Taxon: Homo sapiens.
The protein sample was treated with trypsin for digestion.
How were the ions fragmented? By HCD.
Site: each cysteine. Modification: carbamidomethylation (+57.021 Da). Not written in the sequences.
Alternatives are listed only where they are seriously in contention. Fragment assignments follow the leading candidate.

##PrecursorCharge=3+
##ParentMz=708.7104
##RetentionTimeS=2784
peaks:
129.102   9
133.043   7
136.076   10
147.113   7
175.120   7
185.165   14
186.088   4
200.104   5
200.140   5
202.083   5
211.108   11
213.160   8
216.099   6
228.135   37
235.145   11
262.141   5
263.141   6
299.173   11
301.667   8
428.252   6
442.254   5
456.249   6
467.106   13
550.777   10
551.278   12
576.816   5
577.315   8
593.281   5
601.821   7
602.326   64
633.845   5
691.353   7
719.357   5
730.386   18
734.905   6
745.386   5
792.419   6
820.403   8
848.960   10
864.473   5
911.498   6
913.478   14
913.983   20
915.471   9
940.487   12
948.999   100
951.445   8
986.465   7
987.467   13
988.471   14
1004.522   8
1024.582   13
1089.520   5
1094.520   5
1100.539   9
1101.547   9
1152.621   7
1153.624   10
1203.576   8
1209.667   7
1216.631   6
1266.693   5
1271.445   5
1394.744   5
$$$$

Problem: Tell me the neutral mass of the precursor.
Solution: In daltons, 2123.109, from (m/z − 1.00728) × 3.

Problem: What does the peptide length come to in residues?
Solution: 20 residues in total.

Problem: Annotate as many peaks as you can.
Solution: 175.120 is y1; 185.165 is int(VI-CO); 186.088 is int(GQ); 200.104 is int(QA); 200.140 is a2; 211.108 is b2-NH3; 213.160 is int(VI); 228.135 is b2; 299.173 is b3; 301.667 is y6 2+; 456.249 is b8 2+; 550.777 is y11 2+; 551.278 is y11 2+ iso1; 602.326 is y6; 633.845 is b12 2+; 730.386 is y7; 734.905 is y14 2+; 792.419 is y15 2+; 848.960 is y16 2+; 911.498 is b8; 913.478 is y17 2+; 913.983 is y17 2+ iso1; 915.471 is y9; 940.487 is y18-NH3 2+; 948.999 is y18 2+; 1004.522 is y19-NH3 2+; 1024.582 is b9; 1100.539 is y11; 1101.547 is y11 iso1; 1209.667 is b11; 1266.693 is b12; 1394.744 is b13

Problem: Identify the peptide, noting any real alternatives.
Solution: VQAEIDRVIGQGQQPSTAAR
Confidence in the match: 0.99

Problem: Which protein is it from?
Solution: Cytochrome P450 2J2 (CYP2J2, P51589), residues 337 to 356.

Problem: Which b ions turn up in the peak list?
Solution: b2, b3, b8, b9, b11, b12 and b13.

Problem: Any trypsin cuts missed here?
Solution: The count is 1, after R7.

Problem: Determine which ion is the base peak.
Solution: m/z: 948.999 | Ion: y18 2+ | Description: the last 18 residues (AEIDRVIGQGQQPSTAAR), charge 2+